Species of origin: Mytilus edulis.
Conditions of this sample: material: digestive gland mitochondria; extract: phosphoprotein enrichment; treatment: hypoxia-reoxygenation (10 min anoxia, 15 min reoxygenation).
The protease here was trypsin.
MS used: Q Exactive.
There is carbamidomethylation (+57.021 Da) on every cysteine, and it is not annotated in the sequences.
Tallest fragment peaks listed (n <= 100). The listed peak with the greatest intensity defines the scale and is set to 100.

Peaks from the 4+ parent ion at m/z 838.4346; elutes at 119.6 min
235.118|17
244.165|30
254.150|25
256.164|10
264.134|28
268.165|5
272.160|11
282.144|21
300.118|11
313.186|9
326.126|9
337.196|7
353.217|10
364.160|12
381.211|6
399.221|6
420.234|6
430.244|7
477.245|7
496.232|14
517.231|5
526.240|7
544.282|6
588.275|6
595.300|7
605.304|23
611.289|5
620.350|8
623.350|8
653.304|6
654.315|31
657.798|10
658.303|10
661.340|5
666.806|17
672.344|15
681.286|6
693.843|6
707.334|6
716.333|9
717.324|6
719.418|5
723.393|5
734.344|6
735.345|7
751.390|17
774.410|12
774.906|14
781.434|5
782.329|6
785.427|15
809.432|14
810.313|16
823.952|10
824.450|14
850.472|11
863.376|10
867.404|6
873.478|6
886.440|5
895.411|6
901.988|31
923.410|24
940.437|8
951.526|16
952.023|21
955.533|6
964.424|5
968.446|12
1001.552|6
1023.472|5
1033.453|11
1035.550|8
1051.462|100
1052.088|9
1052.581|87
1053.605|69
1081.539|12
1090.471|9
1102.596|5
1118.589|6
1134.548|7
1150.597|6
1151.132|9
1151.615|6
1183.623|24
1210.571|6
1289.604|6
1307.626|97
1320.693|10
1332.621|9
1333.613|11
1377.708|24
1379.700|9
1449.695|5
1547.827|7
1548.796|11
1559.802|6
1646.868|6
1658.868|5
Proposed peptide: STEEPHELQPTTVVGVVGIGHMPGIIQNWPK
Est. probability: 0.99
Modified residues: none
Molecular formula: C150H236N40O45S
Bond coverage: 19 of 30
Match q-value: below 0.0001
Species: Mytilus edulis
Labelled peaks:
| m/z | ion |
|---|---|
| 235.118 | PH internal |
| 244.165 | y2 |
| 256.164 | VVG internal |
| 264.134 | y4-NH3²⁺ |
| 268.165 | PGI internal |
| 300.118 | b3-H2O |
| 313.186 | GVVG internal |
| 326.126 | GHM internal |
| 364.160 | EPH internal |
| 399.221 | PTTV internal |
| 430.244 | y3 |
| 477.245 | PHEL internal |
| 517.231 | b9-H2O²⁺ |
| 526.240 | b9²⁺ |
| 544.282 | y4 |
| 605.304 | PHELQ internal |
| 623.350 | PGIIQN internal |
| 666.806 | b12-H2O²⁺ |
| 672.344 | y5 |
| 681.286 | b6 |
| 716.333 | b13-H2O²⁺ |
| 774.410 | y14²⁺ |
| 774.906 | y14²⁺ iso1 |
| 782.329 | a7 |
| 785.427 | y6 |
| 810.313 | b7 |
| 823.952 | y15²⁺ |
| 824.450 | y15²⁺ iso1 |
| 873.478 | y16²⁺ |
| 895.411 | a8 |
| 901.988 | y17²⁺ |
| 923.410 | b8 |
| 951.526 | y18²⁺ |
| 952.023 | y18²⁺ iso1 |
| 955.533 | y8 |
| 1023.472 | a9 |
| 1033.453 | b9-H2O |
| 1035.550 | y9-NH3 |
| 1051.462 | b9 |
| 1052.581 | y9 |
| 1183.623 | y10 |
| 1320.693 | y11 |
| 1332.621 | b12-H2O |
| 1333.613 | b12-NH3 |
| 1377.708 | y12 |
| 1449.695 | b13 |
| 1547.827 | y14 |
| 1646.868 | y15 |